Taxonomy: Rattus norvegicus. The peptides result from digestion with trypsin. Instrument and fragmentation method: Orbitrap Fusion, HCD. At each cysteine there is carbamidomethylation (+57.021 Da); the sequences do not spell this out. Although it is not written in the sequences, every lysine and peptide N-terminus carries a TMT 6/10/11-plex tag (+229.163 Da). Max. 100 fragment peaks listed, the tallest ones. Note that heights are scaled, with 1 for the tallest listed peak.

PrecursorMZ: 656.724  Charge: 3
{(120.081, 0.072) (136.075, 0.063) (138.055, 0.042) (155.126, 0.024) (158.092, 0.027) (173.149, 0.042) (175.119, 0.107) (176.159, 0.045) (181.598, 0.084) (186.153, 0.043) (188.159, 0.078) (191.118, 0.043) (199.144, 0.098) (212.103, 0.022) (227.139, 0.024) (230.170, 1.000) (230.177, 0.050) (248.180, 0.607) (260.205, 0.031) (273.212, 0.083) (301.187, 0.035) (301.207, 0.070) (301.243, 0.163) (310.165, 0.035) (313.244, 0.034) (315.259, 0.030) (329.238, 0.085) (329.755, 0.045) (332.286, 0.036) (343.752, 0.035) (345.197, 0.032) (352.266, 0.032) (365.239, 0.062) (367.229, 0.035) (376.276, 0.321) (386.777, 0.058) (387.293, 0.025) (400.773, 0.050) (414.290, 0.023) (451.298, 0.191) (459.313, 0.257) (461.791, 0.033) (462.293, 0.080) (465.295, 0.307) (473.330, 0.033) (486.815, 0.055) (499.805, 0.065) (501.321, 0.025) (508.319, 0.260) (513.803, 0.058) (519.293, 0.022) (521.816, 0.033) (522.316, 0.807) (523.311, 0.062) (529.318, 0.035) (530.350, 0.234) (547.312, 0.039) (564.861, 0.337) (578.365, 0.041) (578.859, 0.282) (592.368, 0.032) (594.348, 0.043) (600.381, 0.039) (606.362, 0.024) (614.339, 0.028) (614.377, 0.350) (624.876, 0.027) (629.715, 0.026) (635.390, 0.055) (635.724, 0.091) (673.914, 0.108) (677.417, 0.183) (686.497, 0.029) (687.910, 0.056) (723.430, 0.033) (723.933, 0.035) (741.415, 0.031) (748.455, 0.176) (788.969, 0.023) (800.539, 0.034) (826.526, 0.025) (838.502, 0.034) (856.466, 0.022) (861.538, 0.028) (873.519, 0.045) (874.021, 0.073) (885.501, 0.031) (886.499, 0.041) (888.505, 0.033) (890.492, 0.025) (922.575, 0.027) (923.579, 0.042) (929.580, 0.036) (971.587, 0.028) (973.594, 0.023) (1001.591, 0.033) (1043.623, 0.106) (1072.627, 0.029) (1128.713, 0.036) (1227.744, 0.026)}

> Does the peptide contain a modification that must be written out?
Yes, it carries oxidation on M10.

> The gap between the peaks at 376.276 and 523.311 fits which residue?
The match is methionine (M) with oxidation: gap 147.035, residue mass 147.035.

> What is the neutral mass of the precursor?
1967.150 Da = 3 × (m/z − 1.00728).

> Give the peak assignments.
- y1 +K, 376.276
- y2 +M[Oxidation], 523.311
- y3 +A, 594.348
- y4 +F, 741.415
- y10³⁺, 547.312
- b1 +V, 329.238
- b2 +K, 686.497
- b2²⁺, 343.752
- b3 +N, 800.539
- b3²⁺, 400.773
- b4 +E, 929.580
- b4²⁺, 465.295
- b5 +N, 1043.623
- b5²⁺, 522.316
- b6²⁺ +I, 578.859
- b7 +A, 1227.744
- b7²⁺, 614.377
- b8²⁺ +F, 687.910
- b9²⁺ +A, 723.430
- y2-CH4SO, 459.313
- y3-CH4SO, 530.350
- y4-CH4SO, 677.417
- y5-CH4SO, 748.455
- y6-CH4SO, 861.538
- b5-NH3²⁺, 513.803
- a1, 301.243
- p-CH4SO³⁺, 635.390
- imm. F, 120.081
- cleaved tag, 230.170
- p-CH4SO³⁺+i, 635.724
- b9²⁺+i, 723.933

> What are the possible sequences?
VKNENIAFAM[Oxidation]K
ID confidence: high, 99%